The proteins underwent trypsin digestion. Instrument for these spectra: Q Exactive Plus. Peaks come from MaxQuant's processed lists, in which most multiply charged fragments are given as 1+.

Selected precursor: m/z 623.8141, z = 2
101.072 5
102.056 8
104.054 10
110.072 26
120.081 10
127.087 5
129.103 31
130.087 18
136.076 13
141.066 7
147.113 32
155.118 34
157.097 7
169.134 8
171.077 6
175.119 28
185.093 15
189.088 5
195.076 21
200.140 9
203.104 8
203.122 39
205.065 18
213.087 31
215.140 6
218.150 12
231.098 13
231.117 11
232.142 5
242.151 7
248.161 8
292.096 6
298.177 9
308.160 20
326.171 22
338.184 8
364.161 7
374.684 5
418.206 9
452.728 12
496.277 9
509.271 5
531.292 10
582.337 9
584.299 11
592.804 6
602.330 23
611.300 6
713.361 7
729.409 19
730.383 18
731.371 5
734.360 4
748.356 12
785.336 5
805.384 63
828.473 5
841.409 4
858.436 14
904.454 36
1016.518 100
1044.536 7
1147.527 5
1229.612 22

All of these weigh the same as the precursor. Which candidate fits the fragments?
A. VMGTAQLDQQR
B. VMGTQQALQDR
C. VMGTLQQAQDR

B, sequence VMGTQQALQDR.

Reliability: secure, 99%
Fragment annotation: Imm-Q 101.072, Imm-M 104.054, y1 175.119, a2 203.122, b2 231.117, y3 418.206, y4 531.292, y5 602.330, y6-NH3 713.361, y6 730.383, y7-NH3 841.409, y7 858.436, y9 1016.518